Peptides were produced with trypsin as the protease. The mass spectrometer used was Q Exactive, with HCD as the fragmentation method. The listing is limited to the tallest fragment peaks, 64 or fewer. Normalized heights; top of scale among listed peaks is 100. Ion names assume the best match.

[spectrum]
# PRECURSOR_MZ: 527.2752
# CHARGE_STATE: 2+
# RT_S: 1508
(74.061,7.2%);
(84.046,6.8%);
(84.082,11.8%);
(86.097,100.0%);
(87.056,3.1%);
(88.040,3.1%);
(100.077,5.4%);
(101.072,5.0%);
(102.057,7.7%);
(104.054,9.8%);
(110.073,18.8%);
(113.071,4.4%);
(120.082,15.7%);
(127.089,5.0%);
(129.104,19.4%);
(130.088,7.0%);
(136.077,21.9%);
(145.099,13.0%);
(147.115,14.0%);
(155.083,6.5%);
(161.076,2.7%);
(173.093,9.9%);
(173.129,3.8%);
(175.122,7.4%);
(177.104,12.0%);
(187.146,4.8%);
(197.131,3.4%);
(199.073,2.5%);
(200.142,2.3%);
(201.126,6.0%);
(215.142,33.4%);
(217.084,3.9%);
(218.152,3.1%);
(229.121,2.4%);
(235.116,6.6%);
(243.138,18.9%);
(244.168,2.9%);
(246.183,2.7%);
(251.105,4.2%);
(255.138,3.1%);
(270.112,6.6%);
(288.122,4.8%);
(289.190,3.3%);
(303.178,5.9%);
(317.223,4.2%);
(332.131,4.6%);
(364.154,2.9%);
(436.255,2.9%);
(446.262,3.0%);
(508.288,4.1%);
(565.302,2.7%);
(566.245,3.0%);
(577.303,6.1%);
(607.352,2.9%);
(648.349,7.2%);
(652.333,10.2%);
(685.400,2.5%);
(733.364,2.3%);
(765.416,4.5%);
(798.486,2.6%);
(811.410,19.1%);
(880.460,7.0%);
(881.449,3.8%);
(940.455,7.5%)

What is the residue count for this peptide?
Number of residues: 9.

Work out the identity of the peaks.
immonium L/I	86.097
a2	215.142
immonium Y	136.077
y1-H2O	129.104
y7	811.410
b2	243.138
y1	147.115
immonium K-NH3	84.082
immonium M	104.054
immonium E	102.057
y8	940.455
y6	648.349
y1-NH3	130.088
immonium E-H2O	84.046
y5	577.303
AME internal	332.131
y3	317.223
y4	446.262
EYA internal	364.154
y2	246.183

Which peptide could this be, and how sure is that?
1) IEYAMEAVK (99%)